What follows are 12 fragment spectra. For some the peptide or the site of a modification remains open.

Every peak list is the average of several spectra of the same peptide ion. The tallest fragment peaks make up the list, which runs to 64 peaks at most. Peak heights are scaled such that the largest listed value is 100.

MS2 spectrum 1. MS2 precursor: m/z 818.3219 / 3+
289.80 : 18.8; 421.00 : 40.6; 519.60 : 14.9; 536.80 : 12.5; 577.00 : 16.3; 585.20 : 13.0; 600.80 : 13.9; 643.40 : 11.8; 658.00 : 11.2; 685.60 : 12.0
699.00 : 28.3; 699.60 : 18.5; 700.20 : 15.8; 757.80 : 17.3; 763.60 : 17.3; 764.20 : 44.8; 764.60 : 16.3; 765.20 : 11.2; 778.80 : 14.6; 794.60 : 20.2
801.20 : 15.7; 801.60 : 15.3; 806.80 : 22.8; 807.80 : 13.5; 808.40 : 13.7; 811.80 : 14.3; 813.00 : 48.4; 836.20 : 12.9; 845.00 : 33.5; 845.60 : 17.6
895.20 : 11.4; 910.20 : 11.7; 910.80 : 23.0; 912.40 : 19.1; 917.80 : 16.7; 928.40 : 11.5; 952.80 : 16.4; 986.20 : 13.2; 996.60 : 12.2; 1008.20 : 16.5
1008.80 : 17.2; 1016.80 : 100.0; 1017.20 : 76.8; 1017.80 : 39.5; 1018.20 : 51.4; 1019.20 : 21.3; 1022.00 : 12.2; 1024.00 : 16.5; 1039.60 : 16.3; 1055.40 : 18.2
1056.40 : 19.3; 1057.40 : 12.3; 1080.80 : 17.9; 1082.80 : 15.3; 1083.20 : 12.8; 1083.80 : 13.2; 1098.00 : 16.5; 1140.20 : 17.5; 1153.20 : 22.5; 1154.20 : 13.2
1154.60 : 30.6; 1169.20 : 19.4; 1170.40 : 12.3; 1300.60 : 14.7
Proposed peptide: ENFGGQMYELMDDC[Carbamidomethyl]DNIMDR [very likely, 90%]
Fragment matches:
289.80 y2
421.00 y3
585.20 b10++
699.00 y11++ or b12-H2O++
763.60 y12++
845.00 y13++
910.20 b8-NH3
910.80 y14++
1016.80 b17++
1056.40 b9
1057.40 b9 13C
1153.20 y9
1154.20 y9 13C
1169.20 b10

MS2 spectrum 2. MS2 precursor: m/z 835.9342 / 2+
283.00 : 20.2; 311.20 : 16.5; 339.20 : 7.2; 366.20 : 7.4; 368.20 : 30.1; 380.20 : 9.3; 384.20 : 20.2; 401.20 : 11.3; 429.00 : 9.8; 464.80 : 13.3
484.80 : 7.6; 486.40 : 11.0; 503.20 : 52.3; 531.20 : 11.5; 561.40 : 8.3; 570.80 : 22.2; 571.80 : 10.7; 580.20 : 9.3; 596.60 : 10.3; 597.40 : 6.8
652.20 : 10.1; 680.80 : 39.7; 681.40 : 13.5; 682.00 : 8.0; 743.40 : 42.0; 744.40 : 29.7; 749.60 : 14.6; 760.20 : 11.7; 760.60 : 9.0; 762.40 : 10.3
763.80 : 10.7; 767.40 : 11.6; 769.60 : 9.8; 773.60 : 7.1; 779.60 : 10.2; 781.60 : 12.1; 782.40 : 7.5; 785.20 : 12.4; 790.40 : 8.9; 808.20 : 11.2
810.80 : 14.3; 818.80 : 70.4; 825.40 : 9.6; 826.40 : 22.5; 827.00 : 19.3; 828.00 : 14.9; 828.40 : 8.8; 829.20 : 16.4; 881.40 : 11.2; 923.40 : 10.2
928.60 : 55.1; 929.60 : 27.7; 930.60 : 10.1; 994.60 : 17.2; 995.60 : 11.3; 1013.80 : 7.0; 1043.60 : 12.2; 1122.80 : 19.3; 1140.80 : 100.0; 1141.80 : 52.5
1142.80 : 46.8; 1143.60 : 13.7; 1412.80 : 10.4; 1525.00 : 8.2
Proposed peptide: FYGYPDGKPC[Carbamidomethyl]ILIK [near certain, 99%]
Fragment matches:
311.20 b2
368.20 b3
464.80 y8++ or b8++
486.40 y4
503.20 a4
531.20 b4
570.80 y10++
680.80 y12++
743.40 b6
827.00 p-H2O++
928.60 y8
929.60 y8 13C
1043.60 y9
1140.80 y10
1141.80 y10 13C

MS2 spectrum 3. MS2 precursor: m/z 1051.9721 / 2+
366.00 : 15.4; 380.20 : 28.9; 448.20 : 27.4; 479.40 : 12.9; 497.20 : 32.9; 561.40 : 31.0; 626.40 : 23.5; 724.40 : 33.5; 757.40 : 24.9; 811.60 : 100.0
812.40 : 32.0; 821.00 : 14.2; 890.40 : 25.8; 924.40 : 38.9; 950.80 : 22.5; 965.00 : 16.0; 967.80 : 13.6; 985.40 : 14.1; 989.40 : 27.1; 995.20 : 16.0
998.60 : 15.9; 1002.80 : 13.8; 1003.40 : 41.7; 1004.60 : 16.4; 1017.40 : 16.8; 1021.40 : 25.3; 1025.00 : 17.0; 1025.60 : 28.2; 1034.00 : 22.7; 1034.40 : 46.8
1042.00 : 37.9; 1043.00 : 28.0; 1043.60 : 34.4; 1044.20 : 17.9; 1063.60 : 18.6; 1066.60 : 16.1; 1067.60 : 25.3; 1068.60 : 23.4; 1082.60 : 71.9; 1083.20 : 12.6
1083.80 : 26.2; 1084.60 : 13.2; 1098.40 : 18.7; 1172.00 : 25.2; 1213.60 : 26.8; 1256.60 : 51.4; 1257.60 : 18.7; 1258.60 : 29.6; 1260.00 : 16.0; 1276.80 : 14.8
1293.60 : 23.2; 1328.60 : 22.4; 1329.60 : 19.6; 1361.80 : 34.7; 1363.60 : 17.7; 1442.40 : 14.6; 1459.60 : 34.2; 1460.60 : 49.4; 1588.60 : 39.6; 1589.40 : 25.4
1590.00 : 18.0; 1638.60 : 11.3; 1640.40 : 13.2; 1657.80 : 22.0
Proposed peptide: EGTQVEMDMGTLSYLSEGR [near certain, 99%]
Fragment matches:
448.20 y4
497.20 b5-H2O
561.40 y5
626.40 b6-H2O
724.40 y6
757.40 b7-H2O
811.60 y7
812.40 y7 13C
890.40 b8
924.40 y8
1003.40 b9-H2O
1004.60 b9-H2O 13C
1021.40 b9
1025.60 y9
1082.60 y10
1213.60 y11
1328.60 y12
1329.60 y12 13C
1459.60 y13
1588.60 y14
1589.40 y14 13C

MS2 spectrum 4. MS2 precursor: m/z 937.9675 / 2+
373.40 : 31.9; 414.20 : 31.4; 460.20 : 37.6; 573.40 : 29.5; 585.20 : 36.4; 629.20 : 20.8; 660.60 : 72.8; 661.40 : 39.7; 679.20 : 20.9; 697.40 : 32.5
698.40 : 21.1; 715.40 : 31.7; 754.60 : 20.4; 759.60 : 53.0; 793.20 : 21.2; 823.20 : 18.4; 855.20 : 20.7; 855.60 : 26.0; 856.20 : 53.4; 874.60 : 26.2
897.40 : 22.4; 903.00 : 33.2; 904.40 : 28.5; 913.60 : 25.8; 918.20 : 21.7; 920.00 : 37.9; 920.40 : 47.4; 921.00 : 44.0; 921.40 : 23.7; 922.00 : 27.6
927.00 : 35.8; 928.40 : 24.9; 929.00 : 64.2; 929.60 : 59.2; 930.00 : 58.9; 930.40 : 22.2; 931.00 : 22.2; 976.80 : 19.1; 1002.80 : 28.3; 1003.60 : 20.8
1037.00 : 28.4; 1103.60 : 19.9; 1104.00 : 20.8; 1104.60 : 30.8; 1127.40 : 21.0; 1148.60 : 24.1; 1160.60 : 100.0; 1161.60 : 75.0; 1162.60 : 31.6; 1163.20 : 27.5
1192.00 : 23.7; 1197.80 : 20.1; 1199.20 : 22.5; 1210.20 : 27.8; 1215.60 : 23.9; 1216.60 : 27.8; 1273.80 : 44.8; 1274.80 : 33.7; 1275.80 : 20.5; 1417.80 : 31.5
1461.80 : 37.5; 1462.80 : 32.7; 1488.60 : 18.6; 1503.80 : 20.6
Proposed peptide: GAGLDGMLGTQDVSLSTPR [near certain, 99%]
Fragment matches:
373.40 y3
414.20 b5
460.20 y4
573.40 y5
660.60 y6
661.40 y6 13C
697.40 b8-H2O
715.40 b8
759.60 y7
855.60 b10-H2O
874.60 y8
929.00 p-H2O++
1002.80 y9
1103.60 y10
1160.60 y11
1161.60 y11 13C
1215.60 b13
1273.80 y12
1274.80 y12 13C
1461.80 y14
1462.80 y14 13C

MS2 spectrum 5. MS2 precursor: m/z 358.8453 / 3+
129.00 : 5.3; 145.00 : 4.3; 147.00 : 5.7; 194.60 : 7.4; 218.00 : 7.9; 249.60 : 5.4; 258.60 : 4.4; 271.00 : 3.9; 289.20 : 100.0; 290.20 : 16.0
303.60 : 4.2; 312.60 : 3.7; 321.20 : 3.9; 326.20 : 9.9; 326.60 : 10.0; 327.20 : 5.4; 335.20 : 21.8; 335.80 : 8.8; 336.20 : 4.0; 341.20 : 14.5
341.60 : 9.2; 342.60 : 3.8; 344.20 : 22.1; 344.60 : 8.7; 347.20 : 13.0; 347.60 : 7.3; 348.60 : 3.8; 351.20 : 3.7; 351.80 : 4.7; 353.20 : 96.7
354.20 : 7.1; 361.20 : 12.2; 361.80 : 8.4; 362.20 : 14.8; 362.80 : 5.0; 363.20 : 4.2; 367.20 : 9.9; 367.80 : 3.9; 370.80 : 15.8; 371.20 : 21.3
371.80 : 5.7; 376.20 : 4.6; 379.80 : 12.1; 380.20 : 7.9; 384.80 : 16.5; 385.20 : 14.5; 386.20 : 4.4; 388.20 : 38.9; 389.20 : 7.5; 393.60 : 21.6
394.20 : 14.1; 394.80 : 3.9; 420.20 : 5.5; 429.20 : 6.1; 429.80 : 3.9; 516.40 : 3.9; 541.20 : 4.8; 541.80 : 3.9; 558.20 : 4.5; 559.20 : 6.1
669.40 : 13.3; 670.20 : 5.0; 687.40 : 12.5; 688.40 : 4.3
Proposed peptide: EHYEQVAAK [near certain, 99%]
Fragment matches:
147.00 y1
289.20 y3
335.20 b5-H2O++
344.20 b5++
353.20 p-H2O+++
384.80 b6-H2O++
388.20 y4
389.20 y4 13C
393.60 b6++
516.40 y5
559.20 b4
687.40 b5
688.40 b5 13C

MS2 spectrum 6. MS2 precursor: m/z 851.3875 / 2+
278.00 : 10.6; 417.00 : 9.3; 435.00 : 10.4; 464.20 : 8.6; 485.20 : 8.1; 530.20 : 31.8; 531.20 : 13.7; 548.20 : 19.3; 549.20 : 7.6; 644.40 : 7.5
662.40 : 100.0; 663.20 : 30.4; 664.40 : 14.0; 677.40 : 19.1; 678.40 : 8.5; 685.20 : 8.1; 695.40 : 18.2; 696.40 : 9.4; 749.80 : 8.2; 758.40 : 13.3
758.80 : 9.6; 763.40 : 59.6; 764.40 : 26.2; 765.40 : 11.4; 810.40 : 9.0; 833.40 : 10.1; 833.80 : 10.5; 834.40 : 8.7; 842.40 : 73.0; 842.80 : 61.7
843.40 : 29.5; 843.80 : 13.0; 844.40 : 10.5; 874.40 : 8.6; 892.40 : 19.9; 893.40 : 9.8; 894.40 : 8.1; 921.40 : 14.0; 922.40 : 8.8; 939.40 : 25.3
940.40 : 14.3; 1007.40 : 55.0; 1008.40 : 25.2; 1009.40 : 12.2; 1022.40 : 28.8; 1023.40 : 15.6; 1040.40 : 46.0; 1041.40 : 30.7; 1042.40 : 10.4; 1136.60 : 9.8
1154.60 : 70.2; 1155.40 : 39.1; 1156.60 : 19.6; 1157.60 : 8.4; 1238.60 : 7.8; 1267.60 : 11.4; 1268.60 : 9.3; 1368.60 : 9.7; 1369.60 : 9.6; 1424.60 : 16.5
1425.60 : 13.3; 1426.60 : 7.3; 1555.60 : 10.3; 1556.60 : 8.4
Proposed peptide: DAFTLFDETPTGEMK [near certain, 99%]
Fragment matches:
278.00 y2
464.20 y4
530.20 b5-H2O
531.20 b5-H2O 13C
548.20 b5 or y5-NH3
644.40 y6-H2O
662.40 y6
677.40 b6-H2O
678.40 b6-H2O 13C
695.40 b6
696.40 b6 13C
758.40 y13++
763.40 y7
764.40 y7 13C
810.40 b7
842.40 p-H2O++
874.40 y8-H2O
892.40 y8
893.40 y8 13C
921.40 b8-H2O
922.40 b8-H2O 13C
939.40 b8
940.40 b8 13C
1007.40 y9
1008.40 y9 13C
1022.40 b9-H2O
1023.40 b9-H2O 13C
1040.40 b9
1041.40 b9 13C
1154.60 y10
1155.40 y10 13C
1238.60 b11
1267.60 y11
1268.60 y11 13C
1368.60 y12
1369.60 y12 13C
1424.60 b13
1425.60 b13 13C
1555.60 b14
1556.60 b14 13C

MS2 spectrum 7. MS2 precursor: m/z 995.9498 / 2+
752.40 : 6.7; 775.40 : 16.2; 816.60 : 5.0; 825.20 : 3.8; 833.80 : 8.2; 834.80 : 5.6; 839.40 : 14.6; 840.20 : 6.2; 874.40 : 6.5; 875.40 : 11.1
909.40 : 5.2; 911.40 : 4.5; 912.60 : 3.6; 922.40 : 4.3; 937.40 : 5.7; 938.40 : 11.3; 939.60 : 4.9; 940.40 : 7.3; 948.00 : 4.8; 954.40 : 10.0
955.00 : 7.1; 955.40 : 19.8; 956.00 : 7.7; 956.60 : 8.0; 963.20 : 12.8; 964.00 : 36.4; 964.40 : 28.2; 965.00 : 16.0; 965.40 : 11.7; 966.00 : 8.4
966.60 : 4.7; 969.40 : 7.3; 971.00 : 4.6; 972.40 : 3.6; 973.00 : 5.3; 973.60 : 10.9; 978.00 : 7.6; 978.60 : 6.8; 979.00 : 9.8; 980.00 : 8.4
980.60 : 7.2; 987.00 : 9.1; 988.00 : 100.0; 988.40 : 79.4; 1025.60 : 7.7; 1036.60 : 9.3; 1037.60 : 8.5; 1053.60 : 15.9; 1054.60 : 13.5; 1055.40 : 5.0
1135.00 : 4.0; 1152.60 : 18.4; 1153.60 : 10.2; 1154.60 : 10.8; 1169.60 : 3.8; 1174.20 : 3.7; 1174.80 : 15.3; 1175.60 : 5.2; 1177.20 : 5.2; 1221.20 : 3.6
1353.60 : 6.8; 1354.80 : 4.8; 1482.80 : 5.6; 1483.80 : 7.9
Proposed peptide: Q[Gln->pyro-Glu]GGVSSGFNHVVSNEM[Oxidation]NTK [near certain, 99%]
Fragment matches:
752.40 y6
839.40 y7
937.40 b10-NH3
938.40 y8
939.60 y8 13C
954.40 b10
987.00 p-H2O++
1036.60 b11-NH3
1053.60 b11
1054.60 b11 13C
1152.60 b12
1153.60 b12 13C
1174.80 y10
1353.60 b14
1482.80 b15

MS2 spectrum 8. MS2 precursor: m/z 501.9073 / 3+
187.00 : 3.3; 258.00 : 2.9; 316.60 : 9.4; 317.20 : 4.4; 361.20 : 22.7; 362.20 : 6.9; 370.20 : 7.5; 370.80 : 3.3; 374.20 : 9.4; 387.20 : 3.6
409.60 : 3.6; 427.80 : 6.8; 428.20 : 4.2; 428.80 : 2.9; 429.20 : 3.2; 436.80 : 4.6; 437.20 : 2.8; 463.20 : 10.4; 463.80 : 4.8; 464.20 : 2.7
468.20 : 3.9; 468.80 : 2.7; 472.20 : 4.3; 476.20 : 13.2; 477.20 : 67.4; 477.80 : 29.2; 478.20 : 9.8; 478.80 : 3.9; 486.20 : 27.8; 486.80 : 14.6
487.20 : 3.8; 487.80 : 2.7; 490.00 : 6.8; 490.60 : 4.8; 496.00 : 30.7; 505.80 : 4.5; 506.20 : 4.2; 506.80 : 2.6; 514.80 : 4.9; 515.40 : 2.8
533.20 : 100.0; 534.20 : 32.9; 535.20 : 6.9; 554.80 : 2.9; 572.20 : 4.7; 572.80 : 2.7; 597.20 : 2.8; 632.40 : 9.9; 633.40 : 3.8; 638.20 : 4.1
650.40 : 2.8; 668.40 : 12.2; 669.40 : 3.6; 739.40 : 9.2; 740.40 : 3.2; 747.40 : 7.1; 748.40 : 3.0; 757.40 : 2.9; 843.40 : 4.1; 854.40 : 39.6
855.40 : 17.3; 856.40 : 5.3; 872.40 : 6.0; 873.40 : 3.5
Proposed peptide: EVKEEAADVGDWR [near certain, 99%]
Fragment matches:
316.60 y5++
361.20 y2
362.20 y2 13C
374.20 y6++
468.20 b4-H2O
476.20 y3
477.20 b9-H2O++
486.20 b4 or b9++
496.00 p-H2O+++
514.80 b10++
533.20 y4
534.20 y4 13C
632.40 y5
633.40 y5 13C
668.40 b6-H2O
669.40 b6-H2O 13C
739.40 b7-H2O
740.40 b7-H2O 13C
747.40 y6
748.40 y6 13C
757.40 b7
854.40 b8-H2O
855.40 b8-H2O 13C
872.40 b8
873.40 b8 13C

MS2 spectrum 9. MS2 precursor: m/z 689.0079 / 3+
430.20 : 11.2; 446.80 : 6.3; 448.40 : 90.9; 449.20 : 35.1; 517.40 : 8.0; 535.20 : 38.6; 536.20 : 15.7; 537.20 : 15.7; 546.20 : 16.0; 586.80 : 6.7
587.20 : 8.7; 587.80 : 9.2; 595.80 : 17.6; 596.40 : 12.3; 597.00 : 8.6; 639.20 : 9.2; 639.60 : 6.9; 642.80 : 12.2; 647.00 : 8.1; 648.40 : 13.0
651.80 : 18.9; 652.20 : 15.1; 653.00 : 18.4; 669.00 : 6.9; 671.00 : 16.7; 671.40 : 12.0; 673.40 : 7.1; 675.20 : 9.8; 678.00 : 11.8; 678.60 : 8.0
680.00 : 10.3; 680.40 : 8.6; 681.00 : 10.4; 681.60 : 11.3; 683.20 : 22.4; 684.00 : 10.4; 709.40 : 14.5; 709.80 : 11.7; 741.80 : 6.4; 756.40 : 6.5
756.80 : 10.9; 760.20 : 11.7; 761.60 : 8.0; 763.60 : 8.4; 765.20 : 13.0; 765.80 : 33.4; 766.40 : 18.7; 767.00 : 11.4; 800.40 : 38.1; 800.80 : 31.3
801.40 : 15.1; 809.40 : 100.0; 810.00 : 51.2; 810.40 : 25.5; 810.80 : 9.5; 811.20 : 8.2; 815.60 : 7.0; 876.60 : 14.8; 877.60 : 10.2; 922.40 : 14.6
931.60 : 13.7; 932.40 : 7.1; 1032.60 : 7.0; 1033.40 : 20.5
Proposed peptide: EC[Carbamidomethyl]AQVM[Oxidation]QAVGVIDLSPFGK [very likely, 90%]
Fragment matches:
448.40 y4
449.20 y4 13C
535.20 y5
536.20 y5 13C
648.40 y6
651.80 b12++
683.20 p-H2O+++
709.40 b13++
763.60 y7
765.80 b14++
800.40 b15-H2O++
809.40 b15++
876.60 y8
877.60 y8 13C
931.60 b17++
1032.60 y10
1033.40 b9

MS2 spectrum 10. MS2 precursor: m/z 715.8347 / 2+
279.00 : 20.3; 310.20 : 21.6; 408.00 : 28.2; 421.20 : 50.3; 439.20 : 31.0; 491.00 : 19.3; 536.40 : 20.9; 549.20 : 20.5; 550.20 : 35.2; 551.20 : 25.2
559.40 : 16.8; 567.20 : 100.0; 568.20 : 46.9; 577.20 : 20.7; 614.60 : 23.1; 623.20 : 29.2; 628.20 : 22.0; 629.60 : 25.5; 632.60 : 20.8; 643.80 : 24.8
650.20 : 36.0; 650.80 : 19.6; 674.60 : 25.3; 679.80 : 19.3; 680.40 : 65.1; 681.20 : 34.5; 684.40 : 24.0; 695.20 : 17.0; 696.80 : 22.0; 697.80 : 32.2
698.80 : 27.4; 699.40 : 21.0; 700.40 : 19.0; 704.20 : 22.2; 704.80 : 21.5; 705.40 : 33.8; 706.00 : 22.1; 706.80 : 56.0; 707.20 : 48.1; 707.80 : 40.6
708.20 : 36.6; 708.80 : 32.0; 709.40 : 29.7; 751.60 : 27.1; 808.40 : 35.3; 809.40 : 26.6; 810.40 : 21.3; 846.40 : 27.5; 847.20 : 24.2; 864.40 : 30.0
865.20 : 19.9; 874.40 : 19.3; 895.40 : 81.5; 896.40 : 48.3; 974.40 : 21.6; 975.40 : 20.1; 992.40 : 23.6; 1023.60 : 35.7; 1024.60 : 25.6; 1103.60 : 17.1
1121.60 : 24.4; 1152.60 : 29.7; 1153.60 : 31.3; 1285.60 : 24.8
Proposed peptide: MFEQSQIQEYK [near certain, 99%]
Fragment matches:
279.00 b2
310.20 y2
408.00 b3
421.20 y3-H2O
439.20 y3
549.20 y4-H2O
550.20 y4-NH3
567.20 y4
568.20 y4 13C
623.20 b5
650.20 y10++
680.40 y5
706.80 p-H2O++
808.40 y6
846.40 b7-H2O
864.40 b7
895.40 y7
896.40 y7 13C
974.40 b8-H2O
992.40 b8
1023.60 y8
1024.60 y8 13C
1121.60 b9
1152.60 y9

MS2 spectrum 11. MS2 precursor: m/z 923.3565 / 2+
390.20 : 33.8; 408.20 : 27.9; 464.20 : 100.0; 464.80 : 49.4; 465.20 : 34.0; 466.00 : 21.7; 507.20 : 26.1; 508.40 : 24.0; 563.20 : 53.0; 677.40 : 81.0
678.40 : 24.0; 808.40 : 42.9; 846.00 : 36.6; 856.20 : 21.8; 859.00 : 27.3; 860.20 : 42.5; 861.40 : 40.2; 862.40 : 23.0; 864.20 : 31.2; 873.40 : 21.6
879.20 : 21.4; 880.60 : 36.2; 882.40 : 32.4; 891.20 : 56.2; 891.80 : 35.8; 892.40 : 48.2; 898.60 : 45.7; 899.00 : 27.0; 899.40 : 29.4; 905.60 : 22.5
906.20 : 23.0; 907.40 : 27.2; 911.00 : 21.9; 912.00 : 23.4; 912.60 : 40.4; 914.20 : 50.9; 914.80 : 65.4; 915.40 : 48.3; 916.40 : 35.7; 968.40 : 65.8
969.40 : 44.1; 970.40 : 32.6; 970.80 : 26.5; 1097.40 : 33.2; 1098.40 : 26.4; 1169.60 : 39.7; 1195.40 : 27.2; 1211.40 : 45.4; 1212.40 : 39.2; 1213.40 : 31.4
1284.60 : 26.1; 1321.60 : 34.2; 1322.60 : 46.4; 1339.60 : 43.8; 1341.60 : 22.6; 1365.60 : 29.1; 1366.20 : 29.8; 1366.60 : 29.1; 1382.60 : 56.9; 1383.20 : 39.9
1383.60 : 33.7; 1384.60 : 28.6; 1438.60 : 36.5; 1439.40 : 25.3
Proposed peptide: M[Oxidation]MEVQNEC[Carbamidomethyl]MNVC[Carbamidomethyl]ER [toss-up, 60%]; MM[Oxidation]EVQNEC[Carbamidomethyl]MNVC[Carbamidomethyl]ER [toss-up, 40%]
Localization is not certain.
Fragment matches under the best match:
390.20 b3-H2O
408.20 b3
464.20 y3
507.20 b4
563.20 y4
677.40 y5
678.40 y5 13C
808.40 y6
914.20 p-H2O++
968.40 y7
969.40 y7 13C
1097.40 y8
1098.40 y8 13C
1211.40 y9
1212.40 y9 13C
1339.60 y10
1365.60 b11-NH3
1382.60 b11
1438.60 y11
1439.40 y11 13C

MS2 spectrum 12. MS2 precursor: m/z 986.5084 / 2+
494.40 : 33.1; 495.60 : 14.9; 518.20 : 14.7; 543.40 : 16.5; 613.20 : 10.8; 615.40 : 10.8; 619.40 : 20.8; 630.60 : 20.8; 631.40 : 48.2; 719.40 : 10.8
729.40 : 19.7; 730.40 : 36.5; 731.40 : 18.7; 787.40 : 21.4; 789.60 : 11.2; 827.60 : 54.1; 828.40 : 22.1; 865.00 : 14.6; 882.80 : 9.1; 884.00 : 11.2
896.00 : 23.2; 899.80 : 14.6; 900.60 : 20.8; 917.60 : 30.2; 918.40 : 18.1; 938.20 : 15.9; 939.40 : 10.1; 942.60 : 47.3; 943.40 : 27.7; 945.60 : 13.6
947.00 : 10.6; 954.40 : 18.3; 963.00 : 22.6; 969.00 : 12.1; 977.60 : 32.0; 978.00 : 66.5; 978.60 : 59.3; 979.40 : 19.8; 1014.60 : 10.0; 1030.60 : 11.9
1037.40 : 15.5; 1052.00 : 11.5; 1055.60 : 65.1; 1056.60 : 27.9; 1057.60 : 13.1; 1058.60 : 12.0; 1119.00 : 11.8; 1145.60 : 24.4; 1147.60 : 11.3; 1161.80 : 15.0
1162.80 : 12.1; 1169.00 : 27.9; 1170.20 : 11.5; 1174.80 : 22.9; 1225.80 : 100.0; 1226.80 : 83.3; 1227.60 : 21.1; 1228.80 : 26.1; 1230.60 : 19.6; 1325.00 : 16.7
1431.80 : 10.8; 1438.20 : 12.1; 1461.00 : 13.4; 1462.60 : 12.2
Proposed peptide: QDYQLVGIIDGYLSLM[Oxidation]K [near certain, 99%]
Fragment matches:
494.40 y4
631.40 b5-NH3
719.40 a6 or y13++
729.40 b6-H2O
730.40 b6-NH3
731.40 b6-NH3 13C
787.40 b7-NH3
827.60 y7
828.40 y7 13C
900.60 b8-NH3
917.60 b8
918.40 b8 13C
942.60 y8
943.40 y8 13C
978.00 p-H2O++
1030.60 b9
1055.60 y9
1056.60 y9 13C
1145.60 b10
1225.80 y11
1226.80 y11 13C

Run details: The origin of the sample is Danio rerio. Fragmentation was carried out by CID. Expect fragment mass errors of up to 0.5 m/z.